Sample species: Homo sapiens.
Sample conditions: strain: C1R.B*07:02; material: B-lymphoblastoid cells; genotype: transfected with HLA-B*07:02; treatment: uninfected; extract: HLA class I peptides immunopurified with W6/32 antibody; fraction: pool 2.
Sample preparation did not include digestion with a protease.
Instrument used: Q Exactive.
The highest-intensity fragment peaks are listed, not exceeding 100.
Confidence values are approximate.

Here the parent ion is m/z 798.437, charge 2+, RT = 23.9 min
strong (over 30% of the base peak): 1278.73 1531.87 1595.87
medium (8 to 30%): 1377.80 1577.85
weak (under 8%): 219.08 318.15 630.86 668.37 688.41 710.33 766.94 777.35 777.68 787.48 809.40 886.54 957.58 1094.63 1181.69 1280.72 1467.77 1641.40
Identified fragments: 688.41 [y7], 787.48 [y8], 886.54 [y9], 957.58 [y10], 1094.63 [y11], 1181.69 [y12], 1278.73 [y13], 1377.80 [y14], 219.08 [b2], 318.15 [b3], 710.33 [b7], 809.40 [b8], 668.37 [b13(2+)], 630.86 [y13-18(2+)], 1595.87 [p]
Interpretation: AM[+15.9949]VPSHAVVARTVGGK
P(correct): 99%
Modifications: oxidation on M2 | Explained intensity: 76% | From protein: Serotransferrin (TF, Q29443) | Species: Bos taurus